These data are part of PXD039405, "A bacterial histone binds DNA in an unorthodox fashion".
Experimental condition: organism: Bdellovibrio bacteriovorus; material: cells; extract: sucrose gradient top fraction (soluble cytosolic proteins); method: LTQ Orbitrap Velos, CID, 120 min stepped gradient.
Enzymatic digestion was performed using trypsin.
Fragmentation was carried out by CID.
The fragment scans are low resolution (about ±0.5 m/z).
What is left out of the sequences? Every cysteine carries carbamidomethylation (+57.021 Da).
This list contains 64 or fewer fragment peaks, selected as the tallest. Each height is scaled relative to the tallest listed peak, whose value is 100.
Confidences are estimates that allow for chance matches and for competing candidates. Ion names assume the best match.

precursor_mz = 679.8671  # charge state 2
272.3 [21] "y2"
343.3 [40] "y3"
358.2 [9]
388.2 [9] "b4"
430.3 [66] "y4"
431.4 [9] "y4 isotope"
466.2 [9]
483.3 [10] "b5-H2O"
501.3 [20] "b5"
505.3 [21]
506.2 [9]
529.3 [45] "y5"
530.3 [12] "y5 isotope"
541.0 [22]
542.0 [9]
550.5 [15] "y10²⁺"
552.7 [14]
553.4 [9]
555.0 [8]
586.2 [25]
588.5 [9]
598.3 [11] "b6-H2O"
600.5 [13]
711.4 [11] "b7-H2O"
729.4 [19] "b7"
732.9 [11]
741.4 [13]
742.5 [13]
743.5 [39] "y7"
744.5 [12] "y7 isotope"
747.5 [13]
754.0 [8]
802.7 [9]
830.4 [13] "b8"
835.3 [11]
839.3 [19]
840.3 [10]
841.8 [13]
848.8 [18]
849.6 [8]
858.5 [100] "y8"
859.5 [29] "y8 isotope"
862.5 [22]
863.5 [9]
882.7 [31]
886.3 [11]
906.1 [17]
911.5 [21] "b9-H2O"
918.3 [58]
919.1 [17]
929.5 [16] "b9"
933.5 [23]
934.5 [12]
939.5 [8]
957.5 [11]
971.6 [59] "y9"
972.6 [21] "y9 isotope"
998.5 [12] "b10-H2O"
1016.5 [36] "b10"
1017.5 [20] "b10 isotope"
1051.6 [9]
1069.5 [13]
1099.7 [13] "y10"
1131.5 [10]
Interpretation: TSAQLDLTVSAPR - very high
Modified residues: none | Theoretical neutral mass: 1357.7201 Da | Matched intensity: 55% | Taxon: Bdellovibrio bacteriovorus | Observed mass: 1357.720 Da